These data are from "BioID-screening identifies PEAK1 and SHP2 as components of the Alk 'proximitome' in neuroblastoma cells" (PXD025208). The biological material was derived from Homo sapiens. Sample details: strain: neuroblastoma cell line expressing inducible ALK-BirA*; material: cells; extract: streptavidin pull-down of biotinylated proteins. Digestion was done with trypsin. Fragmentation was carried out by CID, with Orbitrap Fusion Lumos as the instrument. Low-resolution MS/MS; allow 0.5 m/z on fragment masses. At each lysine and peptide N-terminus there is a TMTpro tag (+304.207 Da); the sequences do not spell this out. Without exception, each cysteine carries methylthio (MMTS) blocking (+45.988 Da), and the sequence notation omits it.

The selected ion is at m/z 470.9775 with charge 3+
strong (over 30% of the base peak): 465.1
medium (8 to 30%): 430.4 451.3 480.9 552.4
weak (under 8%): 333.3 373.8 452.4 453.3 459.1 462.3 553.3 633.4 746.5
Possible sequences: {"SLQLLTK": "90%"}
Formula: C52[13C]14H117N11[15N]4O17 | Monoisotopic mass: 1409.9103 Da | Error: +0.3 ppm | Explained intensity: 96% | Order taken from the database: S1-Q3
Interpreted peaks: y3++ (333.3), b4++ (373.8), b5++ (430.4), y1 (451.3), y1 13C (452.4), prec-H2O+++ (465.1), b6++ (480.9), y2 (552.4), y2 13C (553.3), b3 (633.4), b4 (746.5)